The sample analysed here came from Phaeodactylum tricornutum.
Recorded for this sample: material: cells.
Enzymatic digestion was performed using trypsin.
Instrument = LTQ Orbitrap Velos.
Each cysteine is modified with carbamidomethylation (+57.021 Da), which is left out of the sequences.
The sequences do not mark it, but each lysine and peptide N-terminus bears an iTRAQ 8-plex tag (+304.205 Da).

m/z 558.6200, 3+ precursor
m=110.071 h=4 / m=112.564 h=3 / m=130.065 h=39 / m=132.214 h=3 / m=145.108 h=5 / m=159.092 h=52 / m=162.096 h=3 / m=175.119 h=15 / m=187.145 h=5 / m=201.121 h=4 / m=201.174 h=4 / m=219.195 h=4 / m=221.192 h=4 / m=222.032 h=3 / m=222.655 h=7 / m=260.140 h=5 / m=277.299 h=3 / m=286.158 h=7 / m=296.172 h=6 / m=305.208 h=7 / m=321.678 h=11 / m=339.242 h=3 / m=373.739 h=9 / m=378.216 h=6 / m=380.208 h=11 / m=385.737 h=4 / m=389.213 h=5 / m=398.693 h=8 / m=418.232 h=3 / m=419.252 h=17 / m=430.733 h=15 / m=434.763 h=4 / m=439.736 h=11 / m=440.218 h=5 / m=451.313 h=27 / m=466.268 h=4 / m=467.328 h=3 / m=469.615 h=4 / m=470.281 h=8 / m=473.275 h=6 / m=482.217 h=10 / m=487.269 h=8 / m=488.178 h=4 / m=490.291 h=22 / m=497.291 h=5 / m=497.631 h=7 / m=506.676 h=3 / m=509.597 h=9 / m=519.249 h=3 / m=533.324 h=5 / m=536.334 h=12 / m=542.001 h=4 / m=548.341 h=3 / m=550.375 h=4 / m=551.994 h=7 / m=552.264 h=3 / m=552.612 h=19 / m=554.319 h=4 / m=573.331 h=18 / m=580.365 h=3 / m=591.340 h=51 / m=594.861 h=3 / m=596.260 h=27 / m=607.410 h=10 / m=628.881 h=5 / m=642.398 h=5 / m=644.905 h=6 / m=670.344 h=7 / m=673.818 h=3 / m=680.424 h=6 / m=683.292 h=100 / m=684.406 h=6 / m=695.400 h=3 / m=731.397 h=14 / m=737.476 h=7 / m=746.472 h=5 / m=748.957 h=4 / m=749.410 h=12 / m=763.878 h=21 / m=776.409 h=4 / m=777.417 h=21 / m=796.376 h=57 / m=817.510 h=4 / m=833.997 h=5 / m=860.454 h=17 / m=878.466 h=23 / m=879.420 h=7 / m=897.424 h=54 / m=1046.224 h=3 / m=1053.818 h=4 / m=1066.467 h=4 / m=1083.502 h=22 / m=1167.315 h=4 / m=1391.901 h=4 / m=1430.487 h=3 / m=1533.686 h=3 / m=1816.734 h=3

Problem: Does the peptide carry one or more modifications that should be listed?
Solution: No.

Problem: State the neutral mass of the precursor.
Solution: 1672.838 Da, which is the difference m/z − 1.00728 multiplied by 3.

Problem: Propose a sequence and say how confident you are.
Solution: NATWTLSNFCR
Est. probability: 99%
Lower-ranked matches: nothing close

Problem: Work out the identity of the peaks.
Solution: 159.09 W immonium, 175.12 y1, 201.12 internal LS, 398.69 y6^2, 419.25 b1, 482.22 y3, 490.29 b2, 552.61 prec-18^3, 573.33 b3-18, 591.34 b3, 596.26 y4, 683.29 y5, 777.42 b4, 796.38 y6, 860.45 b5-18, 878.47 b5, 879.42 y7-18, 897.42 y7, 1066.47 y8-17, 1083.50 y8

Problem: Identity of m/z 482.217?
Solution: The peak at m/z 482.217 is the ion y3, which here means the last 3 residues (FCR), charge 1+.

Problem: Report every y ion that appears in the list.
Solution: y1, y3, y4, y5, y6, y7 and y8.

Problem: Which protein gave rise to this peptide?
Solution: Importin subunit alpha (PHATRDRAFT_29174, B7G5I4), residues 234 to 244.